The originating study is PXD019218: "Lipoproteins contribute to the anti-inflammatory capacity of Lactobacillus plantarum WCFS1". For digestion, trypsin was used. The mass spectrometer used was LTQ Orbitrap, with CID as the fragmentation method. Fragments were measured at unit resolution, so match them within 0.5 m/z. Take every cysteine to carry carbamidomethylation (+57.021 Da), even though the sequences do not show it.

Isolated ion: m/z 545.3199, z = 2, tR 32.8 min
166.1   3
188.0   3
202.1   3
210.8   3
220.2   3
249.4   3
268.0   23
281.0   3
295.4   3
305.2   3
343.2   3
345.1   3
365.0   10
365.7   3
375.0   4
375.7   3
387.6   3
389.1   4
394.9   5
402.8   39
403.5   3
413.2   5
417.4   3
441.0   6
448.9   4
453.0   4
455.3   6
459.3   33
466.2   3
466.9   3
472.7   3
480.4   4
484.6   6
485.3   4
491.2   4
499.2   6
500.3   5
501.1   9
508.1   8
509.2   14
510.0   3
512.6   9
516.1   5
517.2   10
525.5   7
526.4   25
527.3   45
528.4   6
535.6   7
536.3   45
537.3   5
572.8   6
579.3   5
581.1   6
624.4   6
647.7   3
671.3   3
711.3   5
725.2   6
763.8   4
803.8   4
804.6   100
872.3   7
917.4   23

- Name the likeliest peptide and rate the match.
  ATLPQLTFAK, probability 99%

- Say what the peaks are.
  466.2: y4, 579.3: y5, 804.6: y7, 402.8: y7(2+), 917.4: y8, 459.3: y8(2+), 725.2: b7, 872.3: b8, 268.0: b3-H2O, 365.0: y3 or b4-H2O, 501.1: y9-H2O(2+) or y9-NH3(2+), 536.3: precursor-H2O(2+)

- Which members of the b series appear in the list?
  b7 and b8.

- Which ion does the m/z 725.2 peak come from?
  What appears at m/z 725.2 is b7, namely the first 7 residues (ATLPQLT), charge 1+.

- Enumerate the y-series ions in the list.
  y4, y5, y7 and y8.

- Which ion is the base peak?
  The peak at m/z 804.6 is y7: the last 7 residues (PQLTFAK), charge 1+.